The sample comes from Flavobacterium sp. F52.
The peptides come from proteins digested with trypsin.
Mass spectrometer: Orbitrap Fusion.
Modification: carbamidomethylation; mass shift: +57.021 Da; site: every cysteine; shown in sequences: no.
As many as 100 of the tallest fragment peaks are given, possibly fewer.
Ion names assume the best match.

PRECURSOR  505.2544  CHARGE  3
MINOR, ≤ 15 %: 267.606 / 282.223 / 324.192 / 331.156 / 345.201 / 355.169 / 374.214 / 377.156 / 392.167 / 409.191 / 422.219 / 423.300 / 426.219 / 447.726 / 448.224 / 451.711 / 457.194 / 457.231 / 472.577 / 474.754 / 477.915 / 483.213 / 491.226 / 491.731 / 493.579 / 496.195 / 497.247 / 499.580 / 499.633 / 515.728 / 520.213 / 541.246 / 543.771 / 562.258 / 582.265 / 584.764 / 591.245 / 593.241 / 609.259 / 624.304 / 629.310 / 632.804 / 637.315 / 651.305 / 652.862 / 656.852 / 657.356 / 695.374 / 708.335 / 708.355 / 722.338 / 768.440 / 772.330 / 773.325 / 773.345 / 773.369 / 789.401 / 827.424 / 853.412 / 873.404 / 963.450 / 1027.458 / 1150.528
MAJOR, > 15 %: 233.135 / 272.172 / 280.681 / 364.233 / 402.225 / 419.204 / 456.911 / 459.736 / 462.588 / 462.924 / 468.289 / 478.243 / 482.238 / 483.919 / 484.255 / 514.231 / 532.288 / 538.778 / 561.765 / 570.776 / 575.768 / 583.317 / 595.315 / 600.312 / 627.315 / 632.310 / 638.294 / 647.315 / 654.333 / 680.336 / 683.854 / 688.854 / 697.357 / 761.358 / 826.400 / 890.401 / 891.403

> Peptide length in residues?
12 residues long.

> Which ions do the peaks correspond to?
272.172  y(2)
419.204  y(3)
532.288  y(4)
647.315  y(5)
761.358  y(6)
890.401  y(7)
1027.458  y(8)
514.231  y(8)++
570.776  y(9)++
627.315  y(10)++
683.854  y(11)++
374.214  b(3)
491.731  b(8)++
468.289  y(4)-CH4SO
583.317  y(5)-CH4SO
629.310  y(5)-H2O
697.357  y(6)-CH4SO
826.400  y(7)-CH4SO
538.778  y(9)-CH4SO++
561.765  y(9)-H2O++
562.258  y(9)-NH3++
595.315  y(10)-CH4SO++
233.135  a(2)
483.919  precursor-CH4SO+++
499.580  precursor-NH3+++
364.233  internal-ILH
484.255  precursor-CH4SO+++ 13C

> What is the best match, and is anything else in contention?
1) M[Oxidation]LILHENDLM[Oxidation]PR [very strong]

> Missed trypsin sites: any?
No missed sites.

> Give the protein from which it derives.
DNA-binding response regulator, OmpR family, contains REC and winged-helix (WHTH) domain (ompR, A0AAC9GKC4, Flavobacterium anhuiense), residues 171 to 182 (not unique: other genes encoding it, 1).